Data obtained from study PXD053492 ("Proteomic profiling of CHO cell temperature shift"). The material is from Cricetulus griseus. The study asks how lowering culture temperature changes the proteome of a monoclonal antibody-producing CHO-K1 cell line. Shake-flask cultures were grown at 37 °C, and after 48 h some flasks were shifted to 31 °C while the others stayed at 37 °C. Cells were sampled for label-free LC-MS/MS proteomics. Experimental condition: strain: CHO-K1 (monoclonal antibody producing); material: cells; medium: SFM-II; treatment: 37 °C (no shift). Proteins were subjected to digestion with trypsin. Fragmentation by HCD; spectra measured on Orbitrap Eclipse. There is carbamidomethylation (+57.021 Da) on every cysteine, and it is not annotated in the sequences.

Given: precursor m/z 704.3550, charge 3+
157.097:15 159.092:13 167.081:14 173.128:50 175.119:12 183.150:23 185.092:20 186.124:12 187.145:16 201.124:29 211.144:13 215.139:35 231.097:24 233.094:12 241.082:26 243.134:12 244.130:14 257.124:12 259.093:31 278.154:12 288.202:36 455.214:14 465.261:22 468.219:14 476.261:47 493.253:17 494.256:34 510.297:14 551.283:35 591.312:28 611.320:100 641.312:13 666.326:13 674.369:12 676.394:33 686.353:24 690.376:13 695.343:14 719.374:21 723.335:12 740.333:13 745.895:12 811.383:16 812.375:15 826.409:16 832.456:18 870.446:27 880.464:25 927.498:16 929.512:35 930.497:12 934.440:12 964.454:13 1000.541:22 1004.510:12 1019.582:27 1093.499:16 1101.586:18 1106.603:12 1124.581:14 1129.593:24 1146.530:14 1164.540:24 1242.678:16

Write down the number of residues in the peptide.
Residue count: 18.

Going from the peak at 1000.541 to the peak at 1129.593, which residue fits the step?
Observed 129.052, residue mass 129.043, matched to glutamate (E).

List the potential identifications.
EEITMQHLEAPLQAEIMK
ID confidence: firm
Also possible: none

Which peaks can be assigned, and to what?
278.154 [y2]; 591.312 [y5]; 719.374 [y6]; 832.456 [y7]; 929.512 [y8]; 465.261 [y8^2+]; 1000.541 [y9]; 1129.593 [y10]; 1242.678 [y11]; 690.376 [y12^2+]; 870.446 [y15^2+]; 259.093 [b2]; 745.895 [y13-17^2+]; 241.082 [b2-18]; 455.214 [b4-18]; 964.454 [b8-18]; 1093.499 [b9-18]; 1164.540 [b10-18]; 231.097 [a2]

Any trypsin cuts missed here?
Zero missed sites.

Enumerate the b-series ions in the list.
b2.

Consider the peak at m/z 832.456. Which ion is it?
The signal at m/z 832.456 is annotated y7: the last 7 residues (LQAEIMK), charge 1+.

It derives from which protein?
Torsin-3A (Tor3a, A0A9J7G3X0), residues 323 to 340; the same sequence is also encoded elsewhere (other genes: 3).